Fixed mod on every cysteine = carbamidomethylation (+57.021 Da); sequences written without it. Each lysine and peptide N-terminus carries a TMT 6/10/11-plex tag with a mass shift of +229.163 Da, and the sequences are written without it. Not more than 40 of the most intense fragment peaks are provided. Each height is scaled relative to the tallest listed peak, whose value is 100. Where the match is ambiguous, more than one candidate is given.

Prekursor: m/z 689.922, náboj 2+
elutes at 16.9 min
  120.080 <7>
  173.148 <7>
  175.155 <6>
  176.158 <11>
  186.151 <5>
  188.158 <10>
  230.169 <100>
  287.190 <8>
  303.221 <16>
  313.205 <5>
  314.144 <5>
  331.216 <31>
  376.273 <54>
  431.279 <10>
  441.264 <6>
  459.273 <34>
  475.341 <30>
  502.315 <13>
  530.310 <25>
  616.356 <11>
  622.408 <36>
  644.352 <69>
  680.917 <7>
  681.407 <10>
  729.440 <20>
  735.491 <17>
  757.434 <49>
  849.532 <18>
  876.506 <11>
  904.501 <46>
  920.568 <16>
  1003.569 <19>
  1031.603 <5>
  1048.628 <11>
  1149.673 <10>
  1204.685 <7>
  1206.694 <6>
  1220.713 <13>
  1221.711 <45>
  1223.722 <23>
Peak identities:
y1: 376.273
y2: 475.341
y3: 622.408
y4: 735.491
y5: 849.532
y6: 920.568
y7: 1048.628
b1: 331.216
b2: 459.273
b3: 530.310
b4: 644.352
b5: 757.434
b6: 904.501
b7: 1003.569
y7-NH3: 1031.603
b2-H2O: 441.264
a1: 303.221
a2: 431.279
a3: 502.315
a4: 616.356
a5: 729.440
a6: 876.506
parent-H2O²⁺: 680.917
parent-NH3²⁺: 681.407
int QAN: 314.144
Imm-F: 120.080
tag ion: 230.169
Match: TQANLFVK [very high]
Molecular formula: C58[13C]8H109N13[15N]2O16; Theoretical neutral mass: 1377.8386 Da; Intensity explained: 81%; Cleavages seen: 7 of 7; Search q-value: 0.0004

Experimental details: The digest was prepared with trypsin. Fragmentation mode: HCD.